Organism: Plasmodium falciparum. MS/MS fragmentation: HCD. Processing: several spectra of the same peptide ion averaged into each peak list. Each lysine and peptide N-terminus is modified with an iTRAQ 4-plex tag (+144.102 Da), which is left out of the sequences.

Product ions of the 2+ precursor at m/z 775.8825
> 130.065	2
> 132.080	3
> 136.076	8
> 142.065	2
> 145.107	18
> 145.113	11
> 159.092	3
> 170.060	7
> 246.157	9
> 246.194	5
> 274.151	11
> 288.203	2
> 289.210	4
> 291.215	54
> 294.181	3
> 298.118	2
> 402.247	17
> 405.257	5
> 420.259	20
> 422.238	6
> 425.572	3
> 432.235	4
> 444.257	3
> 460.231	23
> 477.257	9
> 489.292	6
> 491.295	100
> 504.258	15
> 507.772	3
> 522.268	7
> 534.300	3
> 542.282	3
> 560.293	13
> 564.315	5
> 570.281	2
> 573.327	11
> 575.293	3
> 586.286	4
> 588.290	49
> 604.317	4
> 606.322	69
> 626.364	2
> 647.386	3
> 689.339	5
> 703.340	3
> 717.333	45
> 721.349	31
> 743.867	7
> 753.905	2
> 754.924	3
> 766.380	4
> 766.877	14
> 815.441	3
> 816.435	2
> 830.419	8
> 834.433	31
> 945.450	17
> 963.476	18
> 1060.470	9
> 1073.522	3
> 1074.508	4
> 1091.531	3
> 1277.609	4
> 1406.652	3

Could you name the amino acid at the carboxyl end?
K, that is, lysine.

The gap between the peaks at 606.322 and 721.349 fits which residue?
The observed gap, 115.027, agrees with the residue mass of aspartate (D), 115.027.

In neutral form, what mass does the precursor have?
By the relation M = (m/z − 1.00728) × 2, M is 1549.750 Da.

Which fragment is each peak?
291.215 is y1 +K | 420.259 is y2 +E | 491.295 is y3 +A | 606.322 is y4 +D | 721.349 is y5 +D | 834.433 is y6 +L | 963.476 is y7 +E | 1091.531 is y8 +Q | 1277.609 is y9 +W | 274.151 is b1 +E | 460.231 is b2 +W | 588.290 is b3 +Q | 717.333 is b4 +E | 830.419 is b5 +L | 945.450 is b6 +D | 1060.470 is b7 +D | 402.247 is y2-18 | 703.340 is y5-18 | 1073.522 is y8-18 | 1074.508 is y8-17 | 570.281 is b3-18 | 246.157 is a1 | 432.235 is a2 | 560.293 is a3 | 689.339 is a4 | 766.877 is precursor-18^2 | 159.092 is immonium W | 145.107 is cleaved tag

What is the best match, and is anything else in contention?
EWQELDDAEK
How sure: 99%

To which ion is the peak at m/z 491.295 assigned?
m/z 491.295 is y3: the last 3 residues (AEK), charge 1+.

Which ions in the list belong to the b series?
b1, b2, b3, b4, b5, b6 and b7.

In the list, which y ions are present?
y1, y2, y3, y4, y5, y6, y7, y8 and y9.